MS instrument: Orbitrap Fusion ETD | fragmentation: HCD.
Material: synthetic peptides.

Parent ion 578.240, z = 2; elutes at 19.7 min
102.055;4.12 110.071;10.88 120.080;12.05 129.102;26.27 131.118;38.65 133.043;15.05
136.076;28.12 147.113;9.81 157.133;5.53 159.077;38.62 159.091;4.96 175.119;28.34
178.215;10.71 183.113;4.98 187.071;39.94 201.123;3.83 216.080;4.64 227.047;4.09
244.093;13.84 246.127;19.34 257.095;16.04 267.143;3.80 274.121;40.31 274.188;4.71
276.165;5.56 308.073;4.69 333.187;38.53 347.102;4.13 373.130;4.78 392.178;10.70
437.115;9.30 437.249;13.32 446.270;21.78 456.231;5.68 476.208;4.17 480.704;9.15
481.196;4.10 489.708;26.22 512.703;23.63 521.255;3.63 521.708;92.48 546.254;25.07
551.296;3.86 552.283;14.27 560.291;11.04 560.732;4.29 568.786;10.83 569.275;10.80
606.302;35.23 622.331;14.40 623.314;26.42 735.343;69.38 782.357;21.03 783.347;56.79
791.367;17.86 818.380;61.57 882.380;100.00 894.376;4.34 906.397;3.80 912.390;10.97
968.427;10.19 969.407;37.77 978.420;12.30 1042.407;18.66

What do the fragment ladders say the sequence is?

The neutral mass is 1154.465 Da for the 2+ precursor at m/z 578.240.

From the C-terminus, the y series, with water plus one proton (19.018) as its origin:
y1 175.119: +156.101 = R
y2 274.188: +99.069 = V
y3 437.249: +163.061 = Y
y4 552.283: +115.034 = maybe D
y5 623.314: +71.031 = A
y6 783.347: +160.033 = C(+57.02)
y7 912.390: +129.043 = E
y8 969.407: +57.017 = G
Step from the final y ion to the whole peptide (MH+): 186.07 = maybe W, or A + D, or E + G; order not shown

Stepping through the b ions from the N-terminus, beginning from a proton (1.007):
b(n) 187.071: +186.064 = maybe W, or A + D, or E + G; order not shown
b(n) 244.093: +57.022 = G
b(n) 373.130: +129.037 = E

From these steps alone: <186.064>GEC(cam)A<115.034>YVR.

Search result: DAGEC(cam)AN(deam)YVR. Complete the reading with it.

Gap 186.064 -> DA (186.064)
Gap 115.034 -> N(deam) (115.027)
Calculated mass 1154.466 Da; observed 1154.465 Da.

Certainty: confident, 98%
Fragment matches: 102.06 -> immonium E | 133.04 -> immonium C(cam) | 136.08 -> immonium Y | 159.08 -> a_2 | 175.12 -> y_1 | 187.07 -> b_2 | 244.09 -> b_3 | 274.19 -> y_2 | 347.10 -> internal-GEC(cam) | 373.13 -> b_4 | 392.18 -> y_6^2 | 437.25 -> y_3 | 476.21 -> y_8-H2O^2 | 552.28 -> y_4 | 623.31 -> y_5 | 783.35 -> y_6 | 894.38 -> y_7-H2O | 912.39 -> y_7 | 969.41 -> y_8